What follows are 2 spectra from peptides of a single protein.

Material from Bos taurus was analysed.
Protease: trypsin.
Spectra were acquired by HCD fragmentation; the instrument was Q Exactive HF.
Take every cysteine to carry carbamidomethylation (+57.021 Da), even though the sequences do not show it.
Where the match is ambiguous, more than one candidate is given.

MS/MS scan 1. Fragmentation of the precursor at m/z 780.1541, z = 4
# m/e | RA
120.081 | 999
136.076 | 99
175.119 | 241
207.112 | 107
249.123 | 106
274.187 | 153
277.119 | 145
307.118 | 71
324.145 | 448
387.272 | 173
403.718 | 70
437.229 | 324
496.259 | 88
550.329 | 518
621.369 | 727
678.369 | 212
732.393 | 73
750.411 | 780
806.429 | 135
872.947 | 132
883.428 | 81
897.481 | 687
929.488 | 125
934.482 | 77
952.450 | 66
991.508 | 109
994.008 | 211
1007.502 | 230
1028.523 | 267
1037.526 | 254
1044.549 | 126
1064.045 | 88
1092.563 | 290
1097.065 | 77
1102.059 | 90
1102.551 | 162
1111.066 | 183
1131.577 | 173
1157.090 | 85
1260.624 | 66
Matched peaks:
120.081 imm F
750.411 y6
621.369 y5
897.481 y7
550.329 y4
324.145 b2
437.229 b3
1092.563 y19++
1028.523 b18-H2O++
1037.526 b18++
175.119 y1
1007.502 y17++
678.369 b5
994.008 b17++
1111.066 b19++
387.272 y3
1131.577 y9
1102.551 b19-NH3++
274.187 y2
277.119 internal FE
806.429 b6
872.947 b15++
1044.549 y8
929.488 b16++
991.508 b8
249.123 internal FE-CO
136.076 imm Y
1102.059 b19-H2O++
1064.045 y18++
496.259 b8++
934.482 b7
403.718 b6++
1260.624 y10
Proposed peptide: WHLLQQQGLSDRPQGLESFFEAYLVR
ID confidence: almost certain

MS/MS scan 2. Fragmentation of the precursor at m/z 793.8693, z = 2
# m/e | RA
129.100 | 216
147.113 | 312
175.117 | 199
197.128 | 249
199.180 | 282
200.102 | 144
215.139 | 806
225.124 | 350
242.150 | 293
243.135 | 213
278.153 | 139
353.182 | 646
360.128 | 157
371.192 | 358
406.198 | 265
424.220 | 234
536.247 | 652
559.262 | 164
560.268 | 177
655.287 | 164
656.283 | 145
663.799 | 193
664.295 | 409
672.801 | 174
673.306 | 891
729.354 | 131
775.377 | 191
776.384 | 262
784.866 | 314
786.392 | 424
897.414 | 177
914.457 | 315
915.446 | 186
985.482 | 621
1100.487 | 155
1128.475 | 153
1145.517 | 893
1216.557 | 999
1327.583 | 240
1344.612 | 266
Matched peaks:
1216.557 y11
1145.517 y10
673.306 b6
215.139 a2
536.247 y5
353.182 b3-H2O
985.482 y9
786.392 y7
664.295 y12-NH3++
371.192 b3
225.124 b2-H2O
784.866 prec-H2O++
147.113 y1
242.150 internal LQ
1344.612 y12
1327.583 y12-NH3
424.220 b4-H2O
129.100 y1-H2O
243.135 b2
663.799 y12-H2O++
897.414 b8-NH3
672.801 y12++
655.287 b6-H2O
1128.475 y10-NH3
200.102 internal QA
278.153 y2
729.354 y13++
Proposed peptide: ELQACAQLHGNSMK
ID confidence: almost certain

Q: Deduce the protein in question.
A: Keratin, type II cytoskeletal 78 (KRT78, A6QNX5).

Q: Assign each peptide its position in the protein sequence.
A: WHLLQQQGLSDRPQGLESFFEAYLVR (137-162), ELQACAQLHGNSMK (304-317).

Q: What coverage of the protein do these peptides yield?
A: 8% of the protein: 40 of 528 residues.